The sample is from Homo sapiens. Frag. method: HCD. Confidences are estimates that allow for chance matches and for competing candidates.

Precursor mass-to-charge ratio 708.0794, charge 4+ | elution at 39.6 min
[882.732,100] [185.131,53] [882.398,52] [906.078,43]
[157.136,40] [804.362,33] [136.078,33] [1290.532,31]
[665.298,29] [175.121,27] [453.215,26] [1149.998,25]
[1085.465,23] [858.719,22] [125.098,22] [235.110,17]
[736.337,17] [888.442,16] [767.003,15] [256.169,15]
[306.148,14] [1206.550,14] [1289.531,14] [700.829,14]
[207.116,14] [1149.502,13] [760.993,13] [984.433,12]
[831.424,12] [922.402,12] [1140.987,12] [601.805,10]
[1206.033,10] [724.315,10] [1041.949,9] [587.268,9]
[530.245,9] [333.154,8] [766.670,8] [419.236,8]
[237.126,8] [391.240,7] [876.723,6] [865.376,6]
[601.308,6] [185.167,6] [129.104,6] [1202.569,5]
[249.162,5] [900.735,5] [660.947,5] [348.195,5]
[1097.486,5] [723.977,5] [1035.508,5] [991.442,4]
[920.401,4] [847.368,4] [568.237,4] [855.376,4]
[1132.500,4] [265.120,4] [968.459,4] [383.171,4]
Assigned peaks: y15^2 (920.401) | y16^2 (984.433) | y17^2 (1041.949) | y18^2 (1085.465) | y18^3 (723.977) | y19^2 (1149.502) | y19^3 (766.670) | y20^2 (1206.033) | y20^3 (804.362) | y21^3 (858.719) | y22^3 (882.398) | y23^3 (906.078) | b2 (185.131) | b3 (256.169) | b4 (419.236) | y19-NH3^2 (1140.987) | a2 (157.136) | imm Y (136.078) | y18^3 iso1 (724.315) | y19^3 iso1 (767.003) | y22^3 iso1 (882.732) | y19^2 iso1 (1149.998)
Peptide: IAAYLQSDQFC[Carbamidomethyl]KMPINNKMAQWGN[Deamidated]
Confidence in the match: long shot
Alternatives: IAAYLQSDQFC[Carbamidomethyl]KMPIN[Deamidated]NKMAQWGN - long shot; IAAYLQSDQFC[Carbamidomethyl]KMPINN[Deamidated]KMAQWGN - long shot; IAAYLQSDQFC[Carbamidomethyl]KMPINNKMAQ[Deamidated]WGN - long shot
Protein's organism: Homo sapiens